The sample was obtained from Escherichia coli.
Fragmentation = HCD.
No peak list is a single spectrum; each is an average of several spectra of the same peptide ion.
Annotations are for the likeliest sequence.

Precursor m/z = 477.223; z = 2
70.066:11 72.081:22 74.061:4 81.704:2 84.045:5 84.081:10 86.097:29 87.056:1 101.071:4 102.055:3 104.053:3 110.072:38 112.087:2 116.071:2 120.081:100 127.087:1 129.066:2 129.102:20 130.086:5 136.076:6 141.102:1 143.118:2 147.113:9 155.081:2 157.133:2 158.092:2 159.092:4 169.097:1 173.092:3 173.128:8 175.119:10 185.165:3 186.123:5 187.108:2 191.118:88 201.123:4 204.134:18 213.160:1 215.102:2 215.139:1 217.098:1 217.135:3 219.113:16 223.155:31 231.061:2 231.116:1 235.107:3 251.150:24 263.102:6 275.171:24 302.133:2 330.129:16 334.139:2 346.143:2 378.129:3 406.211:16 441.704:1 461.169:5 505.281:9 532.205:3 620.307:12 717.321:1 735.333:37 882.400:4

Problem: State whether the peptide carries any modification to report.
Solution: None.

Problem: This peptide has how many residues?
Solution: The peptide is 9 residues long.

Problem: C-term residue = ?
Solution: K, that is, lysine.

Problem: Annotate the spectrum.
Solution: 147.11 -> y1, 204.13 -> y2, 275.17 -> y3, 406.21 -> y4, 505.28 -> y5, 620.31 -> y6, 735.33 -> y7, 882.40 -> y8, 441.70 -> y8^2, 219.11 -> b2, 334.14 -> b3, 129.10 -> y1-H2O, 130.09 -> y1-NH3, 186.12 -> y2-H2O, 187.11 -> y2-NH3, 717.32 -> y7-H2O, 191.12 -> a2, 101.07 -> AG-CO internal, 129.07 -> AG internal, 215.10 -> DV internal, 231.06 -> DD internal, 231.12 -> VM internal, 235.11 -> FD-CO internal, 263.10 -> FD internal, 330.13 -> DDV internal, 346.14 -> DVM internal, 378.13 -> FDD internal, 461.17 -> DDVM internal, 72.08 -> immonium V, 84.08 -> immonium K-NH3, 104.05 -> immonium M, 120.08 -> immonium F

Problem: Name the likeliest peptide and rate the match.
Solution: AFDDVMAGK
Reliability: 99%
Next best: none in contention

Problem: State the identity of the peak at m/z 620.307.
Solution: Assignment for m/z 620.307: y6, i.e. the last 6 residues (DVMAGK), charge 1+.

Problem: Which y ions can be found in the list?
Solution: y1, y2, y3, y4, y5, y6, y7 and y8.

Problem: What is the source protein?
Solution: Thiol:disulfide interchange protein DsbC (dsbC, P0AEG6), residues 168 to 176.

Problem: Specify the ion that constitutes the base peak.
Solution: What appears at m/z 120.081 is immonium F, namely the immonium ion of phenylalanine.